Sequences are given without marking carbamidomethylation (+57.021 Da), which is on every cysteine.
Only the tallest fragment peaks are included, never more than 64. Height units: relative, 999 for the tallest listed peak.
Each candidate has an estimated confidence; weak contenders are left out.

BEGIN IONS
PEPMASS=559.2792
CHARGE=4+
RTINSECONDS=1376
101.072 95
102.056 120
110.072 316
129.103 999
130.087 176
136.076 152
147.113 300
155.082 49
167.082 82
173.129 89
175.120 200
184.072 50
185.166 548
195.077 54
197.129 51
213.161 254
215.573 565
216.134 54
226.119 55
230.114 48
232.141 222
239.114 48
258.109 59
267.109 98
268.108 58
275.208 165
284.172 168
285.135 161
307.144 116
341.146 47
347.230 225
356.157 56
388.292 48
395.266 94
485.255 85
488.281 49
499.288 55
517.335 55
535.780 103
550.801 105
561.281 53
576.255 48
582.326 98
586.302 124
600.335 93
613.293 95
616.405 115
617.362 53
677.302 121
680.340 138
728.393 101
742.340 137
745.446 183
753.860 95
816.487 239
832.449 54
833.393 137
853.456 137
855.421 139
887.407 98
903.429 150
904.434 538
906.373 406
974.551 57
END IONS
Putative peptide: KLQETQM[Oxidation]STTSKLEEAEHK
Estimated confidence: 0.99
Other possibilities: none
Precursor mass error: -0.9 ppm
Share of listed intensity explained: 35%
Bond coverage: 11 of 18
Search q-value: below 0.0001
Organism: Homo sapiens
Residues whose order the peaks leave open: K1-E4, S8-T9, S11-K12, E15-E17
Peak labels: [(129.10, "y1-H2O+"), (110.07, "Imm-H"), (147.11, "y1+"), (130.09, "y1-NH3+"), (284.17, "y2+"), (855.42, "y7+"), (680.34, "y12++"), (742.34, "y6+"), (586.30, "y10++"), (102.06, "Imm-E"), (535.78, "y9++"), (728.39, "b6+"), (582.33, "b5-H2O+"), (613.29, "y5+"), (101.07, "Imm-Q"), (753.86, "y13++"), (600.34, "b5+"), (499.29, "b4+")]

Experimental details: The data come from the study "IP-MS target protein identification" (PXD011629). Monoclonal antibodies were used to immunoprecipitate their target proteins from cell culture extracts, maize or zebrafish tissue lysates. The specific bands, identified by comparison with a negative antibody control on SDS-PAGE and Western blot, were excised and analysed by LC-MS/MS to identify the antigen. Recorded for this sample: material: SDS-PAGE gel band of immunoprecipitate; treatment: immunoprecipitation with monoclonal antibody; extract: antibody pull-down, in-gel digest. Peptides were generated by digestion with trypsin. The technique used to fragment the peptides was HCD.